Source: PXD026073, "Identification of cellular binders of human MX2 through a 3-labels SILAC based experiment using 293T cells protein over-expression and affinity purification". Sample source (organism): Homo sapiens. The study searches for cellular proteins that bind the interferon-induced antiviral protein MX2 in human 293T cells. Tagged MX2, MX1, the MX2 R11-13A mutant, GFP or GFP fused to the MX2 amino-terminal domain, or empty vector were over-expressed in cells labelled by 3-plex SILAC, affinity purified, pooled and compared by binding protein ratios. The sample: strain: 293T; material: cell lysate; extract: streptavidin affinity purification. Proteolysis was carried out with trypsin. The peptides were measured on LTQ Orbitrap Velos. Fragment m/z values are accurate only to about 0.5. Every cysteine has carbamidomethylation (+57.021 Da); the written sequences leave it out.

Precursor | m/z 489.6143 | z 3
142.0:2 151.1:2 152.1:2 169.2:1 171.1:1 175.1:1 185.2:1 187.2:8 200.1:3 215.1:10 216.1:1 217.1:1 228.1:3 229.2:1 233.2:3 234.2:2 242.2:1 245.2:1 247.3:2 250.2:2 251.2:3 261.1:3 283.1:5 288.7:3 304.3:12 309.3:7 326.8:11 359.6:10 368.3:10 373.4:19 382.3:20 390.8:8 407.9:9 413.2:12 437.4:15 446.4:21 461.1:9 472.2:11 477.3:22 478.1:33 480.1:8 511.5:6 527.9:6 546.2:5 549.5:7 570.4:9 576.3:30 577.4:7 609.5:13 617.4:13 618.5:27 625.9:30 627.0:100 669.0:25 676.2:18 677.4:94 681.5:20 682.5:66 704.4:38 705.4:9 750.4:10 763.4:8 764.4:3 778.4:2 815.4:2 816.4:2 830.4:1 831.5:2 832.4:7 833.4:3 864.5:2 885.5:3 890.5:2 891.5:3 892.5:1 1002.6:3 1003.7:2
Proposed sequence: LTLHGLQQYYVK(+4.03)
How sure: confident
Modifications: a SILAC label on K12
Explained intensity: 52%
Bond coverage: 9 of 11
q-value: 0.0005
Residues whose order the peaks leave open: G5-L6, V11-K12
Annotation: y(2)+ 250.2, y(3)+ 413.2, y(4)+ 576.3, y(4)++ 288.7, y(5)+ 704.4, y(6)+ 832.4, y(8)+ 1002.6, y(9)++ 570.4, y(10)++ 627.0, y(11)++ 677.4, b(2)+ 215.1, b(7)+ 763.4, b(7)++ 382.3, b(8)+ 891.5, b(8)++ 446.4, b(9)++ 527.9, b(10)++ 609.5, y(6)-NH3+ 815.4, b(6)-H2O+ 617.4, b(6)-H2O++ 309.3, b(7)-H2O++ 373.4, a(2)+ 187.2, y(4)+ isotope 577.4, y(5)+ isotope 705.4, b(7)+ isotope 764.4, y(6)-NH3+ isotope 816.4, y(6)+ isotope 833.4, b(8)+ isotope 892.5, y(8)+ isotope 1003.7